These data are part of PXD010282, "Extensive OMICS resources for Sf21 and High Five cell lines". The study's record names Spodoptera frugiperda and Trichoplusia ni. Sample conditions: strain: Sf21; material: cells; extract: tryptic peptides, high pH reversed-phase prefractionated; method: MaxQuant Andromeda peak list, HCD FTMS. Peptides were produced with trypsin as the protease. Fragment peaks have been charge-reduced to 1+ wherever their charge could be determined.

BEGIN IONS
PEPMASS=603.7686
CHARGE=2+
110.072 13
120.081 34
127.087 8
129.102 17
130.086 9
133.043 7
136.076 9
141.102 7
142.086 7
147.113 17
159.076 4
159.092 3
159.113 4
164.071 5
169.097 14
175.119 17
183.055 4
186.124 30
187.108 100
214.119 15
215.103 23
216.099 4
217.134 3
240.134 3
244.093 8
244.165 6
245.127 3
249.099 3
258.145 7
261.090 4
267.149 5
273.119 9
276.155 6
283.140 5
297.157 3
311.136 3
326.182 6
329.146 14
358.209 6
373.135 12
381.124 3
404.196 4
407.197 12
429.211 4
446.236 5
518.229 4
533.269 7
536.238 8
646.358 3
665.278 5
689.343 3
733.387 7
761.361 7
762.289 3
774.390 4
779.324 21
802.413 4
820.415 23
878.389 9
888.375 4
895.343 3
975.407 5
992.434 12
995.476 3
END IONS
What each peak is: 147.113 [y_1]; 276.155 [y_2]; 407.197 [y_3]; 536.238 [y_4]; 665.278 [y_5]; 779.324 [y_6]; 878.389 [y_7]; 992.434 [y_8]; 215.103 [b_2]; 329.146 [b_3]; 129.102 [y_1-18]; 130.086 [y_1-17]; 258.145 [y_2-18]; 518.229 [y_4-18]; 975.407 [y_8-17]; 311.136 [b_3-18]; 187.108 [a_2]; 186.124 [int(VN-28)]; 214.119 [int(VN)]; 216.099 [int(NE-28)]; 244.093 [int(NE)]; 261.090 [int(EM)]; 373.135 [int(NEE)]
Best candidate: DVNVNEEMEK - secure, 99%
Formula: C48H79N13O21S | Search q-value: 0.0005